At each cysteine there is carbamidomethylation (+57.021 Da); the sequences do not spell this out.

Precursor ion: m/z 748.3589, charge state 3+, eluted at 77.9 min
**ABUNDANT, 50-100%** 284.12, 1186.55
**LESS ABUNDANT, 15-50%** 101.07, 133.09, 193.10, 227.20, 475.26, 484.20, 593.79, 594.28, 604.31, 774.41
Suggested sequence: GSQDVSQVNAAPGEEAVESNVR - 60%
Precursor neutral mass: 2242.055 Da
Interpreted peaks: int. PGE = 284.12, y11 2+ = 593.79, y4 = 475.26, y5 = 604.31, y7 = 774.41, int. PGEEA = 484.20, imm Q = 101.07

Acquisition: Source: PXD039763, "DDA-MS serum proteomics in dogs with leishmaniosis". The sample material stems from Canis lupus familiaris. Pooled serum digested with trypsin, optionally ProteoMiner-enriched or SCX-fractionated (100, 200, 400 mM NH4HCO3); iRT peptides added; nanoLC 120 min gradient, Q Exactive Plus DDA Top10. Sample conditions: material: serum; extract: SCX elution 100 mM NH4HCO3. Cleavage enzyme: trypsin.